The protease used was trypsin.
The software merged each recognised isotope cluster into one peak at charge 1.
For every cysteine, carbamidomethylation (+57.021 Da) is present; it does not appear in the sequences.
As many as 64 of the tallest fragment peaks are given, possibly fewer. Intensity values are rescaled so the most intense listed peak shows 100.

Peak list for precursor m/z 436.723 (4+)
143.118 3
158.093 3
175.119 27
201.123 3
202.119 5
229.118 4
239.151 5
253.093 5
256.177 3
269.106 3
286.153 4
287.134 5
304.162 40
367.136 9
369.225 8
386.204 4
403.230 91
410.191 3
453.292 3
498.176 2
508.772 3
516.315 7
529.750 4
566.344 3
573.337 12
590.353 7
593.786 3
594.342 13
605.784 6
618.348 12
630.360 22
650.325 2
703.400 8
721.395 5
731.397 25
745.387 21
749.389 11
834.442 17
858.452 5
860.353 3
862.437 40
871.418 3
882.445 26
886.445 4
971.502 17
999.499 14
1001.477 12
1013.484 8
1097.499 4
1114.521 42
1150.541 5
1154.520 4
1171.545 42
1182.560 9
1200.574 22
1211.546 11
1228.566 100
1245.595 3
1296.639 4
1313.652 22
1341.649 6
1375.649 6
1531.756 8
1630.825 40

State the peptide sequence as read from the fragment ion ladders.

Precursor: m/z 436.723; charge: 4+; neutral mass: 1742.863 Da.

y series, read from the C-terminus, beginning at water plus a proton (19.018):
y1 175.119: +156.101 = R
y2 304.162: +129.043 = E
y3 403.230: +99.068 = V
y4 516.315: +113.085 = L/I
y5 573.337: +57.022 = G
y6 630.360: +57.023 = G
y7 745.387: +115.027 = D
y8 882.445: +137.058 = H
y9 1013.484: +131.039 = M
y10 1150.541: +137.057 = H
y12 1375.649: +225.108 = tentatively P + Q, order unknown
y13 1531.756: +156.107 = R
y14 1630.825: +99.069 = V
MH+ - last y ion: 113.05 = A with the terminal +42.01

b ladder, read from the N-terminal end, beginning with a proton (1.007):
b(n) 369.225: +368.218 = a gap of unknown composition
b(n) 594.342: +225.117 = tentatively P + Q, order unknown
b(n) 731.397: +137.055 = H
b(n) 862.437: +131.040 = M
b(n) 999.499: +137.062 = H
b(n) 1114.521: +115.022 = D
b(n) 1171.545: +57.024 = G
b(n) 1228.566: +57.021 = G
b(n) 1341.649: +113.083 = L/I
Beyond the last b ion, up to the whole peptide (MH+, less water): 384.21 = a gap of unknown composition

Reading, N- to C-terminus: [Acetyl]-AVR[225.117]HMHDGGLVER (unresolved stretches are given as masses). L = Leu or Ile.

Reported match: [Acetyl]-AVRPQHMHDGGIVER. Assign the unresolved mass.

The gap of 225.117 is PQ, calculated 225.111.
Its calculated mass is 1742.863 Da, and the precursor gives 1742.863.

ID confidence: 99%
Fragment annotation: {"175.12": "y1", "304.16": "y2", "403.23": "y3", "202.12": "y3++", "516.32": "y4", "573.34": "y5", "630.36": "y6", "745.39": "y7", "882.45": "y8", "1013.48": "y9", "1150.54": "y10", "1375.65": "y12", "1531.76": "y13", "1630.83": "y14", "369.23": "b3", "594.34": "b5", "731.40": "b6", "862.44": "b7", "999.50": "b8", "1114.52": "b9", "1171.55": "b10", "1228.57": "b11", "410.19": "b11+++", "1341.65": "b12", "158.09": "y1-NH3", "286.15": "y2-H2O", "287.13": "y2-NH3", "386.20": "y3-NH3", "1097.50": "b9-NH3", "1154.52": "b10-NH3", "1211.55": "b11-NH3", "605.78": "b11-H2O++", "566.34": "a5", "703.40": "a6", "834.44": "a7", "971.50": "a8", "1200.57": "a11", "1313.65": "a12", "201.12": "internal VE-CO", "229.12": "internal VE", "253.09": "internal HD", "256.18": "internal VR", "269.11": "internal HM", "367.14": "internal HDGG"}